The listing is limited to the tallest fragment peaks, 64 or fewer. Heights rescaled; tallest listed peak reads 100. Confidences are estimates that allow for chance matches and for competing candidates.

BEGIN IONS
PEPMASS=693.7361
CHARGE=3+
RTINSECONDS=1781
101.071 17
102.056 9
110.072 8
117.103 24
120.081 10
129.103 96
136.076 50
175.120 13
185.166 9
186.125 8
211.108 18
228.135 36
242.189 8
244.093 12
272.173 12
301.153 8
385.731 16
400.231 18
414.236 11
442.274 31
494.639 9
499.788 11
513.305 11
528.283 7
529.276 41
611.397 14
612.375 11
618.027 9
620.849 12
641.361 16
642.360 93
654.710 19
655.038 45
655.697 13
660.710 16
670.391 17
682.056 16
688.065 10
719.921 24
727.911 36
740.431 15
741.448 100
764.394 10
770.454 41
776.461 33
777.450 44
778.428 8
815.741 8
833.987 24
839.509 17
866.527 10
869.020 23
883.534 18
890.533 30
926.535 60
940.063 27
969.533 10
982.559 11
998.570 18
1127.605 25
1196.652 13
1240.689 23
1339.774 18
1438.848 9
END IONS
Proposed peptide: VQDGKIVVLEDLKLEQPR
Match probability: 0.99
Lower-ranked matches: -
PTMs: none
Chemical formula: C92H159N25O29
Precursor error: +6.2 ppm
Backbone bonds with an ion: 16 of 17
Order not shown by the fragments: G4-K5
Fragment annotation: {"imm(Q)": 101.071, "imm(E)": 102.056, "y1": 175.120, "int(GK)": 186.125, "b2-NH3": 211.108, "b2": 228.135, "int(KI)": 242.189, "int(QD)": 244.093, "y2": 272.173, "int(DGK)": 301.153, "y6^2+": 385.731, "y3": 400.231, "int(DGKI)": 414.236, "y7^2+": 442.274, "y8^2+": 499.788, "b5": 528.283, "y4": 529.276, "y16^3+": 618.027, "y10^2+": 620.849, "b6": 641.361, "y5": 642.360, "y17^3+": 660.710, "y11^2+": 670.391, "parent-NH3^3+": 688.065, "y12^2+": 719.921, "b7": 740.431, "y6": 770.454, "y13^2+": 776.461, "b8": 839.509, "y15^2+": 869.020, "y7": 883.534, "y16^2+": 926.535, "y8": 998.570, "y9": 1127.605, "b11": 1196.652, "y10": 1240.689, "y11": 1339.774, "y12": 1438.848}

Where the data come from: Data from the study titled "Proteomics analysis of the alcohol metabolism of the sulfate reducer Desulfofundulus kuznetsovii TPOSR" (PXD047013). The biological material was derived from Desulfofundulus sp. TPOSR. Sample details: strain: TPOSR (DSM 110707); genome: GCF_011393055.1; material: cells; treatment: lactate (20 mM) as electron donor; time: mid-exponential phase. Protease used: trypsin. Recorded with HCD fragmentation (instrument: Orbitrap Exploris 480).